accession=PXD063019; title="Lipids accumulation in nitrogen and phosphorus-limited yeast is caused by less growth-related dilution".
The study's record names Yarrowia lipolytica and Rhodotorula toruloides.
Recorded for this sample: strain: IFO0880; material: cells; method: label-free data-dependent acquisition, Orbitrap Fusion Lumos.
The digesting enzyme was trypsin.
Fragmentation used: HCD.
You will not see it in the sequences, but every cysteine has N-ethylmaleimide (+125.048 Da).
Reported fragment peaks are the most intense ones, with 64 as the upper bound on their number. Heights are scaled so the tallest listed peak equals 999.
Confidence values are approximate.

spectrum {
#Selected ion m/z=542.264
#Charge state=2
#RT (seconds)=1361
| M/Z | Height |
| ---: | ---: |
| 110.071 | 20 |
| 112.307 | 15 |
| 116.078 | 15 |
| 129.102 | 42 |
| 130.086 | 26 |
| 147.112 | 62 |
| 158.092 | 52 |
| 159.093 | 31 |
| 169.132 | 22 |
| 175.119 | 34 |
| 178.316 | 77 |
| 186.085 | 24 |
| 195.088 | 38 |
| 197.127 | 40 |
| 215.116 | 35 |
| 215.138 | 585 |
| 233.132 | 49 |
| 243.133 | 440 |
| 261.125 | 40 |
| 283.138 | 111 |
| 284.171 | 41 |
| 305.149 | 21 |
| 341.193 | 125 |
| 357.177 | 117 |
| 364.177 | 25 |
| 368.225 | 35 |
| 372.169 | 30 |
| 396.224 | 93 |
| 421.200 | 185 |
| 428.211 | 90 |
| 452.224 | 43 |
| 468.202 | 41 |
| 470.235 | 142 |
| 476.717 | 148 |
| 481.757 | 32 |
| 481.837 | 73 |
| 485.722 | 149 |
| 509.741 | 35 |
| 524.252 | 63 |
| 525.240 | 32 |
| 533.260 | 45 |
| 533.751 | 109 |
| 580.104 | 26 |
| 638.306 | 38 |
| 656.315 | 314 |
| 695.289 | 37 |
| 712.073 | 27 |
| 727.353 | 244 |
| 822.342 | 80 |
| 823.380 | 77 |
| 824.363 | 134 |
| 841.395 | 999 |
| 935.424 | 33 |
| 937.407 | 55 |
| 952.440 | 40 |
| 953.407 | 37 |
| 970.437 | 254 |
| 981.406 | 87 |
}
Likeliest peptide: LENAWEGHK
Confidence in the match: 99%
Molecular formula: C48H70N14O15 | Theoretical neutral mass: 1082.5145 Da | Share of listed intensity explained: 80% | Bonds covered: 8 of 8 | Residues whose order the peaks leave open: none
Ions assigned: 110.071 is H immonium | 129.102 is y1-H2O | 130.086 is y1-NH3 | 147.112 is y1 | 158.092 is internal-NA-CO | 159.093 is W immonium | 186.085 is internal-NA | 195.088 is internal-GH | 215.138 is a2 | 243.133 is b2 | 284.171 is y2 | 341.193 is y3 | 357.177 is b3 | 364.177 is y6(2+) | 372.169 is internal-NAW | 421.200 is y7(2+) | 428.211 is b4 | 452.224 is y4-H2O | 470.235 is y4 | 476.717 is y8-H2O(2+) | 485.722 is y8(2+) | 533.260 is precursor-H2O(2+) | 533.751 is precursor-NH3(2+) | 638.306 is y5-H2O | 656.315 is y5 | 727.353 is y6 | 823.380 is y7-H2O | 824.363 is y7-NH3 | 841.395 is y7 | 937.407 is b8 | 953.407 is y8-NH3 | 970.437 is y8